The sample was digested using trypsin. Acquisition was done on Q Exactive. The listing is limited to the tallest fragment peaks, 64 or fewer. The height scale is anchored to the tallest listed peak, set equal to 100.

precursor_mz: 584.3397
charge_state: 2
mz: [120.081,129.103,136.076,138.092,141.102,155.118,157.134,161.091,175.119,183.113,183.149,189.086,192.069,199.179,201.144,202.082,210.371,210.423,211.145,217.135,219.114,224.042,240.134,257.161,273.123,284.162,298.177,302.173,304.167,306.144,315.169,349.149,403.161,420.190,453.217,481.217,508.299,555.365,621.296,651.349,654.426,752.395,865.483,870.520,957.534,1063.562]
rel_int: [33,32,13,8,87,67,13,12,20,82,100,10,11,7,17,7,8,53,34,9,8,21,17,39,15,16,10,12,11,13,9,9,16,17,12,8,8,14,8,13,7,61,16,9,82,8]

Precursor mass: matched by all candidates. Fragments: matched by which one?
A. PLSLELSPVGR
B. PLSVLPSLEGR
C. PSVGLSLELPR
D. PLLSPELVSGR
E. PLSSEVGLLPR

Selected: E, PLSSEVGLLPR. Number of matched b and y ions: 5 for A, 5 for B, 2 for C, 3 for D and 7 for E.

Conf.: near certain, 98%
Ions assigned: y_1 at 175.119, a_2 at 183.149, b_2 at 211.145, b_3 at 298.177, y_5 at 555.365, y_6 at 654.426, y_8 at 870.520, y_9 at 957.534